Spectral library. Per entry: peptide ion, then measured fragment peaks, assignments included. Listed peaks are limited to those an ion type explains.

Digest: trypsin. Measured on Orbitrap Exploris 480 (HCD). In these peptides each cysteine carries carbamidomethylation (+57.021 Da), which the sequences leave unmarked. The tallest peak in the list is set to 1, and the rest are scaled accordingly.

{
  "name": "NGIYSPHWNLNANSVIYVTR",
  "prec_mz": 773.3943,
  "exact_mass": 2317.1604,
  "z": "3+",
  "peaks": [[110.071, 0.080, "imm(H)"], [136.075, 0.321, "imm(Y)"], [144.076, 0.211, "a2"], [159.092, 0.063, "imm(W)"], [172.071, 1.000, "b2"], [175.119, 0.215, "y1"], [228.134, 0.154, "int(NL)"], [235.119, 0.203, "int(PH)"], [257.161, 0.100, "a3"], [268.129, 0.146, "b3-NH3"], [276.166, 0.089, "y2"], [285.156, 0.705, "b3"], [299.171, 0.103, "int(LNA)"], [375.235, 0.125, "y3"], [485.214, 0.110, "int(YSPH)"], [538.298, 0.503, "y4"], [651.381, 0.651, "y5"], [750.449, 0.261, "y6"], [835.426, 0.066, "y14-NH3(2+)"], [837.481, 0.274, "y7"], [843.938, 0.096, "y14(2+)"], [844.440, 0.118, "y14(2+) iso1"], [883.955, 0.094, "y15-NH3(2+)"], [892.467, 0.214, "y15(2+)"], [892.964, 0.274, "y15(2+) iso1"], [935.980, 0.072, "y16(2+)"], [951.526, 0.280, "y8"], [1009.003, 0.153, "y17-NH3(2+)"], [1017.516, 0.169, "y17(2+)"], [1022.562, 0.221, "y9"], [1136.601, 0.210, "y10"], [1249.692, 0.093, "y11"], [1346.713, 0.067, "y12-NH3"], [1363.734, 0.233, "y12"], [1549.811, 0.219, "y13"]]
}
Estimated probability: 99%